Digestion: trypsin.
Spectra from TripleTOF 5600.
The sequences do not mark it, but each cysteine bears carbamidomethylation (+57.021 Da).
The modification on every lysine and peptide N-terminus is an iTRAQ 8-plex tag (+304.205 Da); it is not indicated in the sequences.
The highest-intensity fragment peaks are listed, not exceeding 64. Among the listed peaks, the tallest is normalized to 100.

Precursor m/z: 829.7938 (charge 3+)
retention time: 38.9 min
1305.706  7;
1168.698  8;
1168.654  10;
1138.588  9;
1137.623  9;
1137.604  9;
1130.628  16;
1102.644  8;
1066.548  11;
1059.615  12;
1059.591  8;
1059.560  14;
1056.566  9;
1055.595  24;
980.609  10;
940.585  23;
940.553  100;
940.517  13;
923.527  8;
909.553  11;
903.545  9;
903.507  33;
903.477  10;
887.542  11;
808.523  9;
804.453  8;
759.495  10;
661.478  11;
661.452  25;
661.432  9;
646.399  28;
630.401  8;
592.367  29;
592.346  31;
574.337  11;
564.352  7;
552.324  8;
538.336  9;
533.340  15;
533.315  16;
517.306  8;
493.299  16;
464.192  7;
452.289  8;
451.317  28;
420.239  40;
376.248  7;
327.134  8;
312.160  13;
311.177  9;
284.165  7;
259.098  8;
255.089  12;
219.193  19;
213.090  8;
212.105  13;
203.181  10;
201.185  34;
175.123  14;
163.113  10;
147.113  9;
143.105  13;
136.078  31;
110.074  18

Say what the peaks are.
m/z 136.078: Y immonium
m/z 451.317: y1
m/z 493.299: b2
m/z 592.367: b3
m/z 661.452: y3
m/z 804.453: b5
m/z 808.523: y4
m/z 903.507: b6
m/z 980.609: y6
m/z 1137.604: b8

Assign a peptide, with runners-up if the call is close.
TSVPN[Deamidated]VYAVGDVATFPLK
Confidence: fairly high, 95%
Other possibilities: none

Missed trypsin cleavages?
There are none.